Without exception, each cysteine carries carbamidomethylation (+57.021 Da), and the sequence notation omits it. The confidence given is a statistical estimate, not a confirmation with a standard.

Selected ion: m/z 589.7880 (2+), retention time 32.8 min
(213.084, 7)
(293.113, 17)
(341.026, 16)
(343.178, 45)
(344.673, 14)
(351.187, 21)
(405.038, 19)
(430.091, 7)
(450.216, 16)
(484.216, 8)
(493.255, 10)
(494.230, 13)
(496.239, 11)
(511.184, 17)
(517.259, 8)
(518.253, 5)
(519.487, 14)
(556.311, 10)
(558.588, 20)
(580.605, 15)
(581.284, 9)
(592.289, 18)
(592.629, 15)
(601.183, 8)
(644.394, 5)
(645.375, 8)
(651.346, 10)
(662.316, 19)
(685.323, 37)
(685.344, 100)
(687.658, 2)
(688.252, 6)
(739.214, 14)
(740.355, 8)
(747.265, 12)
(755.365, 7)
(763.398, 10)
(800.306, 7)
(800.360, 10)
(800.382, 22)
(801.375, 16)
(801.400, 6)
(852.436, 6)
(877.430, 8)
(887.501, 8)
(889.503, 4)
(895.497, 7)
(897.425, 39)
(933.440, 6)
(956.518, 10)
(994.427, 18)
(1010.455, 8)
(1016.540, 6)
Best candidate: [Gln->pyro-Glu]-QGLPDPAMNPR - 0.90
Modified residues: cyclisation to pyroglutamate on the N-terminus
Chemical formula: C50H79N15O16S
Monoisotopic mass: 1177.5550 Da
Precursor mass error: +5.5 ppm
Explained intensity: 33%
Bond coverage: 4 of 10
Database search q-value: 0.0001
Measured neutral mass: 1177.561 Da
Stretches of unproven order: Q1-L3, P6-A7, M8-R11
Peak assignments:
343.178: y6++
494.230: b5
517.259: y4
581.284: precursor-NH3++
662.316: b7
685.344: y6
800.382: y7
897.425: y8

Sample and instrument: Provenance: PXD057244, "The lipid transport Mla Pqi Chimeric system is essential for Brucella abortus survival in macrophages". Organism: Brucella abortus. Sample conditions: material: cell lysate; extract: Strep-tag affinity pull-down of MpcA (MagStrep XT beads). Protease: trypsin. Spectra from timsTOF Pro.